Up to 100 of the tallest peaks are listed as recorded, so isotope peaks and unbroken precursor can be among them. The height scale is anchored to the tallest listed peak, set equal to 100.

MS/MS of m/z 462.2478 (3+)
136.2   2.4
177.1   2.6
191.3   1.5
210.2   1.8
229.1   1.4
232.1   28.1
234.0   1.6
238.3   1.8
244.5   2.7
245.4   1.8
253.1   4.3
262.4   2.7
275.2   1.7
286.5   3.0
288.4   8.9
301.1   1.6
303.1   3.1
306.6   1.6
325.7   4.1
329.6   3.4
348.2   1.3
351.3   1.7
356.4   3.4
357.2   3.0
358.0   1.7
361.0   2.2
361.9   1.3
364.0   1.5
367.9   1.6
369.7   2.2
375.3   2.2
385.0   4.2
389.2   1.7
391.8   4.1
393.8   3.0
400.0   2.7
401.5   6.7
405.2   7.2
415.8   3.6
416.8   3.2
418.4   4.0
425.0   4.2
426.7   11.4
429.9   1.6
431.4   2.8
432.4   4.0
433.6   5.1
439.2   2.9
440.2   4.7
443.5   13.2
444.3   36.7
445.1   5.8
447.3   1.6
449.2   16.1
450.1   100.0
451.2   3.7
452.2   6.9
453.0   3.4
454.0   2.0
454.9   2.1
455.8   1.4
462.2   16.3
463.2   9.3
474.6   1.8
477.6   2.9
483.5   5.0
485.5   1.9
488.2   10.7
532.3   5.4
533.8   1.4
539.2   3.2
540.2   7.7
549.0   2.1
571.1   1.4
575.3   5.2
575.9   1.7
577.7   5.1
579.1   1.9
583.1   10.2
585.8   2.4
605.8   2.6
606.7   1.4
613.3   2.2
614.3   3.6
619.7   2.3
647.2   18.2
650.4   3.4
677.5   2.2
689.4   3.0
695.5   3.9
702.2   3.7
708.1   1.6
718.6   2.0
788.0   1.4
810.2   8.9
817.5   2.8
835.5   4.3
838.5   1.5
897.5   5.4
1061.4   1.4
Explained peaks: y4 488.2, y5 575.3, y6^2 369.7, b4 532.3, b5 647.2, b6 810.2, b7^2 449.2, a3 357.2, y5^2 or y2 288.4, imm Y 136.2
Plausible peptides:
1. REVFDYSSLIR | 0.99
Formula: C62H97N17O19
Monoisotopic mass: 1383.7147 Da
Error: +5.0 ppm
Share of listed intensity explained: 15%
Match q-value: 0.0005
Precursor neutral mass: 1383.722 Da
Order not shown by the fragments: R1-F4, S8-R11

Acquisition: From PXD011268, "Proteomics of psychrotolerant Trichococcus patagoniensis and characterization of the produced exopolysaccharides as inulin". This sample is of Trichococcus patagoniensis origin. Sample conditions: strain: DSM 18806T; material: cells; treatment: growth at 30 °C; extract: French press lysate, in-gel tryptic digest; fraction: gel slice c. Protease used: trypsin. Spectra were recorded on LTQ Orbitrap using CID fragmentation. Low-resolution MS/MS; allow 0.5 m/z on fragment masses.